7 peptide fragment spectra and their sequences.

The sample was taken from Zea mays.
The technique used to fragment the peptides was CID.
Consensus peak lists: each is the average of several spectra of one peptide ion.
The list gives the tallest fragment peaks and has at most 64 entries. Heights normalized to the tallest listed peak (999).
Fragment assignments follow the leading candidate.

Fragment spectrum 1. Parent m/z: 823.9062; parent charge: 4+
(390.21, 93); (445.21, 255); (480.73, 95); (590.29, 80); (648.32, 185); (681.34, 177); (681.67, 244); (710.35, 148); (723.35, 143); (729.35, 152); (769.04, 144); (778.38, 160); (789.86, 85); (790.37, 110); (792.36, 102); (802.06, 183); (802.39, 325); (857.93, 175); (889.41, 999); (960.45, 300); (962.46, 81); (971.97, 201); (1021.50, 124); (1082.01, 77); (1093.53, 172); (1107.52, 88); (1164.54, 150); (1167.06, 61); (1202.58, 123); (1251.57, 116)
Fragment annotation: y3 at 390.21, y8(2+) at 445.21, y9(2+) at 480.73, b18(3+) at 648.32, b19(3+) at 681.34, b19(3+)+i at 681.67, b20(3+) at 710.35, b21(3+) at 729.35, b22(3+) at 778.38, y15(2+) at 789.86, y15(2+)+i at 790.37, y7 at 792.36, b23(3+) at 802.06, b23(3+)+i at 802.39, b16(2+) at 857.93, y8 at 889.41, y9 at 960.45, b18(2+) at 971.97, b19(2+) at 1021.50, b21(2+) at 1093.53, y10 at 1107.52, y11 at 1164.54, b22(2+) at 1167.06, b23(2+) at 1202.58, y12 at 1251.57
Hits:
1) KNPPPPAHPRPPDPDTPMVSGFAPGDMVWGK - 90%

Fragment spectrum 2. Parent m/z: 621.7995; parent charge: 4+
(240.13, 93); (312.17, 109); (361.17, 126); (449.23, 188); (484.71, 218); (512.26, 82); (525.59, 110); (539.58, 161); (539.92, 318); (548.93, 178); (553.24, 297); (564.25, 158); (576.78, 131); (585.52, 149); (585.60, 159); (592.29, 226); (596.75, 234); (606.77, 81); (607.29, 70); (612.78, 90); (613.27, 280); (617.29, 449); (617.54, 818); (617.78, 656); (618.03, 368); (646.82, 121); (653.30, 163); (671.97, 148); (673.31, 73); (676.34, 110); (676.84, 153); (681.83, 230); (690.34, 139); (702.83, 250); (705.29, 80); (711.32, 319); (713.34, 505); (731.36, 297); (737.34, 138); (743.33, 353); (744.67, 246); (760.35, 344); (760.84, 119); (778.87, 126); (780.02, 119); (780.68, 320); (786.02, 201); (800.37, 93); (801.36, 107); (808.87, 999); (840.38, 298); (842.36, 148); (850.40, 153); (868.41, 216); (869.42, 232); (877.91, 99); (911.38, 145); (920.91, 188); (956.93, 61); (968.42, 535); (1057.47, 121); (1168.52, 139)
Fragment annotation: b2-NH3 at 240.13, y2 at 312.17, internal TTAS at 361.17, y3 at 449.23, y8(2+) at 484.71, internal PDVLS at 512.26, y14(3+) at 539.58, b16(3+) at 548.93, y9(2+) at 553.24, y4 at 564.25, y10(2+) at 596.75, p-H2O(4+) at 617.29, p-NH3(4+) at 617.54, p-NH3(4+)+i at 617.78, p-NH3(4+)+2i at 618.03, b12(2+) at 646.82, y11(2+) at 653.30, b13-NH3(2+) at 681.83, b13(2+) at 690.34, y12(2+) at 702.83, y5 at 711.32, b7-H2O at 713.34, b7 at 731.36, y20(3+) at 743.33, y13(2+) at 760.35, b15-NH3(2+) at 778.87, y21(3+) at 786.02, y14-NH3(2+) at 800.37, y14(2+) at 808.87, y6 at 840.38, b8-H2O at 850.40, b8 at 868.41, b8+i at 869.42, y7 at 911.38, y16(2+) at 920.91, y8 at 968.42, y19(2+) at 1057.47
Hits:
1) KQNTTASHPDVLSHGAEFDHHR - 99%

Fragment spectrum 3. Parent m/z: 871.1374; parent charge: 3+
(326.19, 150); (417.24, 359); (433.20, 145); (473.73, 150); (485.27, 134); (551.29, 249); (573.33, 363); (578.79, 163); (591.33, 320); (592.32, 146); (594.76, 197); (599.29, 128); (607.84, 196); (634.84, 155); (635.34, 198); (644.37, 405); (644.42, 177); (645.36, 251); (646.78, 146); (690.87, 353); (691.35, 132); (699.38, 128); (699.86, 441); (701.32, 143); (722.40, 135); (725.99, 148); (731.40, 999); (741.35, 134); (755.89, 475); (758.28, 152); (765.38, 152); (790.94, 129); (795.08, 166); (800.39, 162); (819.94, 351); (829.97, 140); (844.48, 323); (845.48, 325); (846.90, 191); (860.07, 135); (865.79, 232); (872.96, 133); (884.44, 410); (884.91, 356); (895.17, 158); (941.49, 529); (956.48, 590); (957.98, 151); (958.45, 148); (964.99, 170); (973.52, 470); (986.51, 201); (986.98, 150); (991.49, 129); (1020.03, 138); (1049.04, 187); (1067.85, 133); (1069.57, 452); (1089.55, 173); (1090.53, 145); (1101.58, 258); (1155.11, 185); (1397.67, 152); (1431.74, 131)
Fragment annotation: y3 at 417.24, y10(2+) at 551.29, y5 at 573.33, b11(2+) at 591.33, y11(2+) at 607.84, b12(2+) at 634.84, b12(2+)+i at 635.34, y6 at 644.37, y6+i at 645.36, b13-NH3(2+) at 690.87, b13(2+) at 699.38, y7 at 731.40, b14(2+) at 755.89, b15(2+) at 819.94, y8 at 844.48, y8+i at 845.48, b8 at 884.44, y9-NH3 at 956.48, y9 at 973.52, b19(2+) at 1020.03, b21-NH3(2+) at 1089.55, y10 at 1101.58
Hits:
1) KLPPDFDAALLSELQELSAGVLER - 90%

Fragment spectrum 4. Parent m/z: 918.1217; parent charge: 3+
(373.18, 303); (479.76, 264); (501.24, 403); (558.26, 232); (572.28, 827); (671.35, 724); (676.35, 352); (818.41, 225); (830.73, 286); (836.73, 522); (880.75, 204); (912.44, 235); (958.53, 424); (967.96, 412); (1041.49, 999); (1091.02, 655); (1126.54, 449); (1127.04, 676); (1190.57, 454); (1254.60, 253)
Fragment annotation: b3 at 373.18, y9(2+) at 479.76, b4 at 501.24, b5 at 572.28, b6 at 671.35, y6 at 676.35, b7 at 818.41, y22(3+) at 836.73, p-NH3(3+) at 912.44, y9 at 958.53, y17(2+) at 967.96, y18(2+) at 1041.49, y19(2+) at 1091.02, y20(2+) at 1126.54, y20(2+)+i at 1127.04, y21(2+) at 1190.57, y22(2+) at 1254.60
Hits:
1) IMQQAVFTELC[Carbamidomethyl]NMLDPGKPSFTPK - 90%

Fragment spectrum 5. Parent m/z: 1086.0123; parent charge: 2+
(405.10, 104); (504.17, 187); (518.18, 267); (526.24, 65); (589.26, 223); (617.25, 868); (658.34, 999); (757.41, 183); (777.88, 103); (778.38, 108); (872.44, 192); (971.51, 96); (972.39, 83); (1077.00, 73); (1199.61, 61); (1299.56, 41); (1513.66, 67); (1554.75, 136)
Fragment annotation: internal C[Carbamidomethyl]ED at 405.10, internal C[Carbamidomethyl]EDV at 504.17, b4 at 518.18, a5 at 589.26, b5 at 617.25, y6 at 658.34, y7 at 757.41, y14(2+) at 777.88, y14(2+)+i at 778.38, y8 at 872.44, y9 at 971.51, b8 at 972.39, p-H2O(2+) at 1077.00, y11 at 1199.61, b11 at 1299.56, b13 at 1513.66, y14 at 1554.75
Hits:
1) IC[Carbamidomethyl]EDVPEELDVDVPGLSER - 90%

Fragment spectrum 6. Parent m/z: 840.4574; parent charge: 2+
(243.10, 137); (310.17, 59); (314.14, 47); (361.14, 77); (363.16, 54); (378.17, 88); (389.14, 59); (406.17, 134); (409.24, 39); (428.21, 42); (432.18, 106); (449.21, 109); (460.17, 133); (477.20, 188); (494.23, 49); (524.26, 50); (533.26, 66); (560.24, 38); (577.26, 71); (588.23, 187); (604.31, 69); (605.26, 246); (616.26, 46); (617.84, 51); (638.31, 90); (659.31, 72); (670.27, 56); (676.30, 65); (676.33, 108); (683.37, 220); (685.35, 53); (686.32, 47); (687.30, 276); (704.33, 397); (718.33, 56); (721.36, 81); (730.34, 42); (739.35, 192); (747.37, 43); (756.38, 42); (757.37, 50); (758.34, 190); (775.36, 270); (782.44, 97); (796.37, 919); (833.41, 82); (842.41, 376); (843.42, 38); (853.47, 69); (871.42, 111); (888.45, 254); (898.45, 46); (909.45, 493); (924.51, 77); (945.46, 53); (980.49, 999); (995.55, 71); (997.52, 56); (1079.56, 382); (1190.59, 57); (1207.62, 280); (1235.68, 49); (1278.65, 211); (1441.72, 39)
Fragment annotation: b5-H2O at 428.21, y13(2+) at 617.84, y6 at 683.37, b8 at 685.35, b9 at 756.38, y7 at 782.44, y8 at 853.47, b11 at 898.45, y9 at 924.51, y10 at 995.55, b12 at 997.52, b14-H2O at 1190.59
Hits:
1) LASSSPAAAAAVPNPISR - 90%

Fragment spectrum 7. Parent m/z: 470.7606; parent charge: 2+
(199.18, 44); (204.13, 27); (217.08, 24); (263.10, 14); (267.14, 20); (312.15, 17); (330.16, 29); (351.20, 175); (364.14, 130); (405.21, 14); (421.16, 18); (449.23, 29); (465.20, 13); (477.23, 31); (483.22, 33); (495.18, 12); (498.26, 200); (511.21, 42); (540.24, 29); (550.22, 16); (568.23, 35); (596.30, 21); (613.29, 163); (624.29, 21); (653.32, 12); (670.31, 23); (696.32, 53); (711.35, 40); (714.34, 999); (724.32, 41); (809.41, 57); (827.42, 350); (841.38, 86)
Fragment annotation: a2 at 199.18, y2 at 204.13, internal TD at 217.08, internal DF at 263.10, internal ITD-H2O at 312.15, internal ITD at 330.16, y3 at 351.20, internal TDF at 364.14, y7-H2O(2+) at 405.21, internal ITDF at 477.23, y4 at 498.26, internal TDFF at 511.21, y5 at 613.29, y6-H2O at 696.32, y6 at 714.34, y7-H2O at 809.41, y7 at 827.42
Hits:
1) IITDFFGK - 99%